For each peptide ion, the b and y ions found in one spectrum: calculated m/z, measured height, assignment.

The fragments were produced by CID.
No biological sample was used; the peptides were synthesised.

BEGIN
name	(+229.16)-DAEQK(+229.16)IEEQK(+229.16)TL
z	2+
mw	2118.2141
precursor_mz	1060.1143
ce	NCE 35
mass	Intensity	Annotation
1775.031	4	y11
1703.994	2	y10
1574.952	3	y9
1529.821	5	b9
1446.893	2	y8
1401.763	12	b8
1272.720	13	b7
1143.677	8	b6
1089.635	8	y7
1030.593	14	b5
994.567	20	b11^2
976.551	12	y6
944.043	21	b10^2
888.019	100	y11^2
852.501	2	y10^2
847.509	11	y5
787.980	11	y9^2
765.414	1	b9^2
723.950	1	y8^2
718.466	10	y4
701.385	5	b8^2
673.335	3	b4
636.864	1	b7^2
590.407	5	y3
572.342	1	b6^2
545.277	7	b3
416.234	2	b2
345.197	4	b1
END

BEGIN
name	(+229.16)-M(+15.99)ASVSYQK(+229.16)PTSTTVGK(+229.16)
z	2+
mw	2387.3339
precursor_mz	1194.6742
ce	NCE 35
mass	Intensity	Annotation
1956.051	14	b14
1941.106	7	y14
1856.983	2	b13
1854.074	4	y13
1755.935	19	b12
1755.005	26	y12
1667.973	12	y11
1567.855	5	b10
1504.910	20	y10
1466.808	2	b9
1376.851	23	y9
1369.755	46	b8
1019.593	100	y8
1012.497	6	b7
1007.040	12	b15^2
1006.575	9	y15^2
978.529	14	b14^2
971.057	7	y14^2
928.995	3	b13^2
927.540	11	y13^2
884.439	3	b6
878.471	18	b12^2
834.490	5	y11^2
827.947	5	b11^2
821.493	17	y6
752.959	4	y10^2
734.461	6	y5
721.375	2	b5
688.929	1	y9^2
685.381	2	b8^2
634.343	6	b4
633.413	3	y4
532.366	8	y3
448.243	4	b2
433.297	15	y2
377.206	2	b1
376.276	2	y1
END

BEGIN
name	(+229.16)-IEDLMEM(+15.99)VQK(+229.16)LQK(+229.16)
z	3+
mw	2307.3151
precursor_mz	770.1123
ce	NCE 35
mass	Intensity	Annotation
1334.653	1	b9
1206.595	4	b8
1201.803	2	y6
1107.526	4	b7
1102.735	7	y5
983.541	33	y12^2
974.676	15	y4
967.031	14	b12^2
960.491	27	b6
919.020	23	y11^2
903.001	31	b11^2
861.507	100	y10^2
846.459	31	b10^2
831.448	8	b5
804.965	4	y9^2
739.444	16	y8^2
700.408	17	b4
674.923	21	y7^2
617.418	28	y3
601.405	11	y6^2
587.324	79	b3
551.871	15	y5^2
504.334	26	y2
487.842	12	y4^2
472.297	18	b2
376.276	30	y1
343.254	12	b1
END

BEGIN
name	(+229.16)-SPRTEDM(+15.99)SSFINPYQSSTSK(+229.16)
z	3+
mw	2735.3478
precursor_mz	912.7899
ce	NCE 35
mass	Intensity	Annotation
1821.889	8	y14
1610.768	25	b12
1496.725	17	b11
1383.641	12	b10
1353.721	8	y10
1240.637	38	y9
1236.573	4	b9
1210.584	12	y19^2
1181.047	8	b19^2
1137.531	8	b18^2
1126.594	100	y8
1087.007	21	b17^2
1043.491	21	b16^2
1029.541	17	y7
999.975	25	b15^2
968.962	4	y15^2
935.946	12	b14^2
915.473	12	b6
866.478	42	y6
854.414	21	b13^2
805.888	83	b12^2
800.446	8	b5
748.866	46	b11^2
738.419	75	y5
692.324	54	b10^2
651.387	38	y4
620.822	12	y9^2
618.790	4	b9^2
564.355	29	y3
563.801	25	y8^2
463.308	21	y2
458.240	54	b6^2
400.727	4	b5^2
376.276	21	y1
317.202	4	b1
END

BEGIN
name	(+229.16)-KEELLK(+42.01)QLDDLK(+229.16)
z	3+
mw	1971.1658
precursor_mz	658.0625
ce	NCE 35
mass	Intensity	Annotation
1356.830	2	y9
1140.683	2	b7
1130.662	1	y7
1012.624	3	b6
960.556	6	y6
842.518	9	b5
832.498	20	y5
807.961	2	y11^2
798.956	100	b11^2
743.440	37	y10^2
742.414	16	b10^2
729.434	5	b4
719.414	25	y4
684.900	31	b9^2
678.919	54	y9^2
627.387	59	b8^2
622.377	6	y8^2
616.350	6	b3
604.387	17	y3
570.845	35	b7^2
506.816	10	b6^2
489.360	22	y2
487.308	4	b2
480.782	15	y6^2
416.753	9	y5^2
376.276	95	y1
360.210	2	y4^2
358.265	3	b1
END

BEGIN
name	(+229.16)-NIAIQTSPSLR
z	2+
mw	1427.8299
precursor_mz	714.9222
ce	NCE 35
mass	Intensity	Annotation
1254.725	12	b10
1141.641	8	b9
1085.631	40	y10
972.547	100	y9
957.557	36	b7
901.510	50	y8
870.525	24	b6
788.426	48	y7
769.477	43	b5
660.367	39	y6
641.418	55	b4
559.320	19	y5
543.319	1	y10^2
528.334	84	b3
472.288	24	y4
457.297	57	b2
375.235	1	y3
344.213	68	b1
288.203	3	y2
280.164	3	y5^2
END

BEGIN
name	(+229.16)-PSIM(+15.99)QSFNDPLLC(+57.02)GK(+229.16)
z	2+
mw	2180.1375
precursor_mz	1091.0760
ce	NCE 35
mass	Intensity	Annotation
1379.719	6	y10
1292.687	3	y9
1265.603	36	b9
1150.576	3	b8
1145.619	6	y8
1036.533	6	b7
1031.576	8	y7
916.549	100	y6
802.433	3	b5
706.412	8	y4
593.328	11	y3
527.339	6	b3
433.297	6	y2
414.255	3	b2
376.276	6	y1
END

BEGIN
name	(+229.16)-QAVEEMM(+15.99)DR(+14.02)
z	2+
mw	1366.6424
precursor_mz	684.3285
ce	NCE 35
mass	Intensity	Annotation
1179.522	85	b8
1064.495	13	b7
1010.428	50	y8
939.391	20	y7
917.460	35	b6
840.323	23	y6
786.419	100	b5
711.280	27	y5
657.377	86	b4
582.237	40	y4
528.334	47	b3
505.718	2	y8^2
470.199	2	y7^2
451.197	2	y3
429.266	44	b2
420.665	3	y6^2
358.229	52	b1
356.144	3	y5^2
304.162	9	y2
END

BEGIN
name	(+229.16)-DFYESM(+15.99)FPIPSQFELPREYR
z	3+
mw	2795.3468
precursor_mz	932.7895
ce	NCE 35
mass	Intensity	Annotation
1375.644	40	b9
1311.625	60	b19^2
1230.093	100	b18^2
1226.586	40	y19^2
1165.507	40	b7
1006.999	40	y16^2
889.965	40	y14^2
871.404	20	b5
816.431	60	y13^2
784.371	60	b4
711.362	60	y11^2
655.329	60	b3
417.235	40	y6^2
345.197	20	b1
338.182	60	y2
END

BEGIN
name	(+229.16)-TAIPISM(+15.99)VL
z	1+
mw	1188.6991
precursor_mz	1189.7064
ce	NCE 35
mass	Intensity	Annotation
1058.612	77	b8
959.543	32	b7
859.496	1	y8
812.508	22	b6
788.459	6	y7
725.476	40	b5
675.375	51	y6
612.392	7	b4
515.339	100	b3
465.238	2	y4
402.255	25	b2
331.218	1	b1
END

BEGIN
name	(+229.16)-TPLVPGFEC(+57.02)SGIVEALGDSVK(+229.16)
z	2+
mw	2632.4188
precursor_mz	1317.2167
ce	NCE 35
mass	Intensity	Annotation
1994.010	100	y17
1957.030	2	b17
1900.009	7	b16
1896.957	3	y16
1839.936	2	y15
1786.925	5	b15
1715.888	10	b14
1692.868	7	y14
1586.845	7	b13
1563.825	12	y13
1487.777	10	b12
1403.794	7	y12
1374.693	1	b11
1316.762	2	y11
1259.741	6	y10
1230.639	3	b9
1152.111	20	y20^2
1146.657	22	y9
1070.608	7	b8
1047.588	17	y8
1047.043	7	y18^2
997.509	35	y17^2
941.566	5	b7
918.546	24	y7
847.509	12	y6
794.497	2	b6
734.425	19	y5
677.403	4	y4
640.423	77	b4
562.376	42	y3
541.355	29	b3
475.344	3	y2
376.276	4	y1
END

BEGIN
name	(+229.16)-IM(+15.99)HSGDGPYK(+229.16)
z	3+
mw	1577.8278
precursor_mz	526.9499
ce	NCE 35
mass	Intensity	Annotation
952.494	3	y7
943.451	9	b7
886.429	9	b6
865.462	17	y6
808.440	10	y5
771.402	1	b5
714.381	3	b4
693.413	77	y4
636.392	45	y3
627.349	33	b3
618.798	2	y9^2
602.287	11	b9^2
545.280	2	y8^2
539.339	26	y2
520.755	54	b8^2
490.290	10	b2
476.750	26	y7^2
472.229	60	b7^2
443.718	100	b6^2
433.234	5	y6^2
404.724	2	y5^2
386.205	7	b5^2
376.276	44	y1
357.694	25	b4^2
347.210	11	y4^2
343.254	18	b1
318.700	34	y3^2
314.178	16	b3^2
270.173	1	y2^2
END